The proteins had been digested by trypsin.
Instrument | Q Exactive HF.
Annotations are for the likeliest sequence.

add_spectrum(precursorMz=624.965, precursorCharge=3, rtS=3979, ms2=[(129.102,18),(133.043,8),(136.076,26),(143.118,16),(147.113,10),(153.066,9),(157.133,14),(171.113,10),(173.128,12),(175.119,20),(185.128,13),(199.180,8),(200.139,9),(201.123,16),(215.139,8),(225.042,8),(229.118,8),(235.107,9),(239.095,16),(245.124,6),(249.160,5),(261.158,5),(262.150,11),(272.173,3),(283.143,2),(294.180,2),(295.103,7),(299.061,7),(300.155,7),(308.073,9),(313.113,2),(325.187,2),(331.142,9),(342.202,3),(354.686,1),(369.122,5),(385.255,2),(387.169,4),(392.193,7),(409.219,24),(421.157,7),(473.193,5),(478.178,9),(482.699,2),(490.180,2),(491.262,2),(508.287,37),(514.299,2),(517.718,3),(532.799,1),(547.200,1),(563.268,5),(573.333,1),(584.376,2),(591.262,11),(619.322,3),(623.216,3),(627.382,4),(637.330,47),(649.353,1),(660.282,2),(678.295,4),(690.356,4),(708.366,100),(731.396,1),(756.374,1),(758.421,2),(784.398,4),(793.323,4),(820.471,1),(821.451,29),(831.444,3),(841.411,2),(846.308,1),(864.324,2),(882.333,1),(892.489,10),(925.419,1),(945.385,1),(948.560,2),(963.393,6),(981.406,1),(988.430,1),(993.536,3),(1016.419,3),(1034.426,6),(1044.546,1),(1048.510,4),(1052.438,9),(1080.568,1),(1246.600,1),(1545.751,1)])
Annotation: 133.043 Imm-C(cam), 143.118 a2, 157.133 AI-CO internal, 171.113 b2, 173.128 IS-CO internal, 175.119 y1, 185.128 AI internal, 201.123 IS internal, 229.118 EV internal, 235.107 FS internal, 245.124 y2-NH3, 262.150 y2, 300.155 AEV internal, 308.073 C[+57.0215]M[+15.9949] internal, 331.142 b3, 354.686 y6²⁺, 392.193 y3-NH3, 409.219 y3, 421.157 C[+57.0215]M[+15.9949]I internal, 478.178 b4, 491.262 y4-NH3, 508.287 y4, 563.268 a5, 591.262 b5, 619.322 y5-H2O, 637.330 y5, 660.282 b6-H2O, 678.295 b6, 690.356 y6-H2O, 708.366 y6, 793.323 b7, 821.451 y7, 892.489 y8, 963.393 b9-H2O, 981.406 b9, 993.536 y9, 1034.426 b10-H2O, 1052.438 b10, 1080.568 y10
Candidate peptides: {"AVC[+57.0215]M[+15.9949]ISN[+0.9840]STAIAEVFSR": 0.99}
Chemical formula: C78H129N21O28S2
Cleavages seen: 15 of 16
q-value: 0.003